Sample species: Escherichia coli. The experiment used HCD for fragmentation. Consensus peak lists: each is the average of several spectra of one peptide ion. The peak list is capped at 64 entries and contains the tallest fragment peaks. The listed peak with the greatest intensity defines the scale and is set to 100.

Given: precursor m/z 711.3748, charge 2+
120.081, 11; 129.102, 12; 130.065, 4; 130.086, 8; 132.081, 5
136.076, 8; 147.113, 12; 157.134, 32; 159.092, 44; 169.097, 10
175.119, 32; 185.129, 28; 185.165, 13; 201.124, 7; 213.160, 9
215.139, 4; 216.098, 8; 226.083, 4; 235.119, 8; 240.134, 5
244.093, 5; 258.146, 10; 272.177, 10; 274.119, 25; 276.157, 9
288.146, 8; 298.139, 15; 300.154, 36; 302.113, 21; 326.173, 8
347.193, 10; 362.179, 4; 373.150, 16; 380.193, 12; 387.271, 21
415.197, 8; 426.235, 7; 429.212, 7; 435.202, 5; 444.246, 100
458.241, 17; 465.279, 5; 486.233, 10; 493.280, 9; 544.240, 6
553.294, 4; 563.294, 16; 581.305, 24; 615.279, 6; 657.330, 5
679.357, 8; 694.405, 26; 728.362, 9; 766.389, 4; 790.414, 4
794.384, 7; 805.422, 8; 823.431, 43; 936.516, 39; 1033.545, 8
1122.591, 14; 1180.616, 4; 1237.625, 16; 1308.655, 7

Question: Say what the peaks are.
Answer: 147.113: y1 +K | 276.157: y2 +E | 347.193: y3 +A | 444.246: y4 +P | 581.305: y5 +H | 823.431: y7 +EL | 936.516: y8 +L | 1122.591: y9 +W | 1237.625: y10 +D | 1308.655: y11 +A | 185.129: b2 +IA | 300.154: b3 +D | 486.233: b4 +W | 728.362: b6 +LE | 129.102: y1-H2O | 130.086: y1-NH3 | 258.146: y2-H2O | 426.235: y4-H2O | 563.294: y5-H2O | 805.422: y7-H2O | 157.134: a2 | 458.241: a4 | 169.097: internal PA | 235.119: internal HP | 274.119: internal DW-CO | 298.139: internal PAE | 302.113: internal DW | 362.179: internal ELH-H2O | 373.150: internal ADW | 380.193: internal ELH | 415.197: internal DWL | 429.212: internal WLE | 435.202: internal HPAE | 493.280: internal LELH | 544.240: internal DWLE | 159.092: immonium W

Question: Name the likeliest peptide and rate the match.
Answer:
- IADWLELHPAEK, near certain, 99%

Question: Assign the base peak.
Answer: Ion: y4. m/z: 444.246. Corresponds to the last 4 residues (PAEK), charge 1+.

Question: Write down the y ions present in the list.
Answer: y1, y2, y3, y4, y5, y7, y8, y9, y10 and y11.

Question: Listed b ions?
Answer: b2, b3, b4 and b6.

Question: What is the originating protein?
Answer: 2-succinyl-5-enolpyruvyl-6-hydroxy-3-cyclohexene-1-carboxylate synthase (menD, P17109), residues 330 to 341.